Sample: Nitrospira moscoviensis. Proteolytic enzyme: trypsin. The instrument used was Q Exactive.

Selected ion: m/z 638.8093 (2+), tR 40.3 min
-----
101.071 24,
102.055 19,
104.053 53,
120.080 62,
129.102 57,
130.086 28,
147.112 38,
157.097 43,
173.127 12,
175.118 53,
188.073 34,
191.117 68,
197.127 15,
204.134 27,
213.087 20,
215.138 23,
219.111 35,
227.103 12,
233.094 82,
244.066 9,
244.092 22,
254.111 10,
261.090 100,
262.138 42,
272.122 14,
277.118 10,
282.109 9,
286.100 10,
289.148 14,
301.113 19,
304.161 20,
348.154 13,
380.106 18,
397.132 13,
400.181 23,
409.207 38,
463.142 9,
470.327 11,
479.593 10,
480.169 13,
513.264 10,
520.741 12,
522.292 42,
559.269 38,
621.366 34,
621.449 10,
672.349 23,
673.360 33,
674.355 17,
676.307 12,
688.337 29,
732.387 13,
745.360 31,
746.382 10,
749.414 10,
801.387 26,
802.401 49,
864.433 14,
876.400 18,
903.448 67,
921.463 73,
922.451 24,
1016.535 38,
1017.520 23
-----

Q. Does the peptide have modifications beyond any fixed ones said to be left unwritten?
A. No modification to report.

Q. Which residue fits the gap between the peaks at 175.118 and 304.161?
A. Measured gap 129.043 versus residue mass 129.043: a match to glutamate (E).

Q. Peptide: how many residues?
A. Number of residues: 10.

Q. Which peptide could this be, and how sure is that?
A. MELTEQQIER
Certainty: 0.99

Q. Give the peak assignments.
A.
mz,ion
101.071,imm(Q)
102.055,imm(E)
104.053,imm(M)
175.118,y1
233.094,a2
261.090,b2
304.161,y2
673.360,y5
802.401,y6
903.448,y7
1016.535,y8

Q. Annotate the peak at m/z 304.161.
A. The identity of the m/z 304.161 peak is y2: the last 2 residues (ER), charge 1+.

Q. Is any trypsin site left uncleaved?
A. No, none.

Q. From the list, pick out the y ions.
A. y1, y2, y5, y6, y7 and y8.